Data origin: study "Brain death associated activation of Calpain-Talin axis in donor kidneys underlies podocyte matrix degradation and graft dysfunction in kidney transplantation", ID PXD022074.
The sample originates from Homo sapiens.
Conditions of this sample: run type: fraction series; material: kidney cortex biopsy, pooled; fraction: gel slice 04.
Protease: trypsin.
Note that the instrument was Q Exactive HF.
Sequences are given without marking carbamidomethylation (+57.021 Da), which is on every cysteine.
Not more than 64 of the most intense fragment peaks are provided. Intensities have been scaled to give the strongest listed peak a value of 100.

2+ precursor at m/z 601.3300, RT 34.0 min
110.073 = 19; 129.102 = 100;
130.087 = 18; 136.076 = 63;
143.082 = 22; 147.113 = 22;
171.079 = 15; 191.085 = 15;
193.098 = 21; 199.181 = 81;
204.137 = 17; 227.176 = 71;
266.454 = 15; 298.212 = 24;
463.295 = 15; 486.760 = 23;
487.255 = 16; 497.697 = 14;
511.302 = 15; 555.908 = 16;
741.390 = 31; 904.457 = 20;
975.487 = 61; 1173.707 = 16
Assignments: {"147.113": "y1", "204.137": "y2", "511.302": "y5", "741.390": "y7", "904.457": "y8", "975.487": "y9", "227.176": "b2", "298.212": "b3", "129.102": "y1-H2O", "130.087": "y1-NH3", "199.181": "a2", "110.073": "Imm-H", "136.076": "Imm-Y"}
Suggested sequence: ILAYTEGLHGK (confident)
Formula: C55H88N14O16; Theoretical neutral mass: 1200.6503 Da; Intensity explained: 74%; Backbone bonds with an ion: 6 of 10; Measured neutral mass: 1200.645 Da